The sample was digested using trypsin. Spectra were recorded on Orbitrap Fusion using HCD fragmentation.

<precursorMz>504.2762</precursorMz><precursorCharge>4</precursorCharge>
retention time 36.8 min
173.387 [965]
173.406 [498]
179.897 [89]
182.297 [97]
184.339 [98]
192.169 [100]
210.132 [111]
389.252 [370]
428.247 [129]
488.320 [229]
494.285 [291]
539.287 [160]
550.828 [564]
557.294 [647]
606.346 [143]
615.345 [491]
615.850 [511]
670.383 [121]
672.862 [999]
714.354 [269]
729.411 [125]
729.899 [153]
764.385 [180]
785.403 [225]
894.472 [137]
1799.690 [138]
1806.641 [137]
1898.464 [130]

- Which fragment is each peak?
  * 389.252 = y3 +TLR
* 488.320 = y4 +V
* 494.285 = y8(2+)
* 550.828 = y9(2+) +L
* 615.345 = y10(2+) +Q[Deamidated]
* 672.862 = y11(2+) +D
* 729.411 = y12(2+) +L
* 428.247 = b4
* 557.294 = b5 +E
* 670.383 = b6 +L
* 785.403 = b7 +D
* 714.354 = b12(2+)
* 606.346 = y10-H2O(2+)
* 539.287 = b5-H2O
* 615.850 = y10(2+) 13C

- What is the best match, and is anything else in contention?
  KAVEELDQ[Deamidated]LERDVVTLR
Confidence: 99%

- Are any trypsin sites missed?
  2 skipped, after K1 and R11.